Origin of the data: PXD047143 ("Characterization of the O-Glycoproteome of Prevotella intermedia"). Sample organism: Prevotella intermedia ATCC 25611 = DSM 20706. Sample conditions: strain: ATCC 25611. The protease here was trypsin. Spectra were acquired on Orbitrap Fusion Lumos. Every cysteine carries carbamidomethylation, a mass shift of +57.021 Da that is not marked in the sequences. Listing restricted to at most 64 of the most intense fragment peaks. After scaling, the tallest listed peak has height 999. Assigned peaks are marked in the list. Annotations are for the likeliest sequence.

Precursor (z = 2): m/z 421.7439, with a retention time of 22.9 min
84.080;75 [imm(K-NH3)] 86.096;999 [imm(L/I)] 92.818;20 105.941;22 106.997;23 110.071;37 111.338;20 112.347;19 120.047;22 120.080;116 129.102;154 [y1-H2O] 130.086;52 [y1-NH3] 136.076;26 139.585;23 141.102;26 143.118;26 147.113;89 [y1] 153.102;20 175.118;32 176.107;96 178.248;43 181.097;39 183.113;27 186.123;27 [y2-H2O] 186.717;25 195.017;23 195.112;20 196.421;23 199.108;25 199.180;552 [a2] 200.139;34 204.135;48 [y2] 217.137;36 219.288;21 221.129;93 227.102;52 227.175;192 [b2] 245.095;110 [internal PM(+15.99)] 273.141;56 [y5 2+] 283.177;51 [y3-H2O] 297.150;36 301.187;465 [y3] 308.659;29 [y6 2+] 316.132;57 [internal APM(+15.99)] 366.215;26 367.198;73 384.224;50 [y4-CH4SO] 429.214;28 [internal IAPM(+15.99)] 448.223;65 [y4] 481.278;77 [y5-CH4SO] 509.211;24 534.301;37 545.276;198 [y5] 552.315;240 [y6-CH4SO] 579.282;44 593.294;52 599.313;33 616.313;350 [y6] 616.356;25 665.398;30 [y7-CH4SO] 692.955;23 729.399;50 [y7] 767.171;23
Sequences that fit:
- IIAPM(+15.99)PGK, 99%
Modifications: oxidation on M5
Formula: C38H67N9O10S
Intensity explained: 75%
Bond coverage: 7 of 7
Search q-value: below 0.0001
Measured neutral mass: 841.473 Da